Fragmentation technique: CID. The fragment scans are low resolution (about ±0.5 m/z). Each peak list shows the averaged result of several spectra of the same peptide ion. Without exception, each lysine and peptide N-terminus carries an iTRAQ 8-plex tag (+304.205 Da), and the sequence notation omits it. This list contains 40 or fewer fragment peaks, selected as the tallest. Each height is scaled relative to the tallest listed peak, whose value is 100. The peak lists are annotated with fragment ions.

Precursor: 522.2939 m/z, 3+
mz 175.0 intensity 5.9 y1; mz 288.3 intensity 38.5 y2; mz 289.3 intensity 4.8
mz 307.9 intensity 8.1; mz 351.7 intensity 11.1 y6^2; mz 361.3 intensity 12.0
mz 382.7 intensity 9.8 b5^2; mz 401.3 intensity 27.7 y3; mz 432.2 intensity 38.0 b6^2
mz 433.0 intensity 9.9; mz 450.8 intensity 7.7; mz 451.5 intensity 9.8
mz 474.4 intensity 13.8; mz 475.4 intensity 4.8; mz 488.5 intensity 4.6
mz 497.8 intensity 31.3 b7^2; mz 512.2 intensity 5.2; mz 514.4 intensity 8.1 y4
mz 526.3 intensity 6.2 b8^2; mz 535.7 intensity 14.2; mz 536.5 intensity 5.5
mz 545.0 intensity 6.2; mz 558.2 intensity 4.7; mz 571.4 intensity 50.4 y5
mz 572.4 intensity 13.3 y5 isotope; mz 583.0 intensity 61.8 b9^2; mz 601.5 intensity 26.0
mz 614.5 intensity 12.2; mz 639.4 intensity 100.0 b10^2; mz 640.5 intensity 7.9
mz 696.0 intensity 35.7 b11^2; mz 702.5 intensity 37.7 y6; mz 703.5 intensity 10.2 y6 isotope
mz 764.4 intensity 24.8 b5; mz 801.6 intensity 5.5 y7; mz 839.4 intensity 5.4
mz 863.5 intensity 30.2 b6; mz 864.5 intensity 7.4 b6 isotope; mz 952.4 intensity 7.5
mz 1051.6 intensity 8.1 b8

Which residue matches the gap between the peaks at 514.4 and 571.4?
The gap is 57.0, which matches glycine (G), residue mass 57.0.

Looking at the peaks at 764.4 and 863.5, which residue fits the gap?
The gap equals 99.1 and corresponds to valine (V), which has a residue mass of 99.1.

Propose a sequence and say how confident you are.
GAESDVMGLLLR
Conf.: 0.99

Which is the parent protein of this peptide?
ATP-dependent Clp protease proteolytic subunit 4, chloroplastic (CLPP4, Q94B60), residues 75 to 86.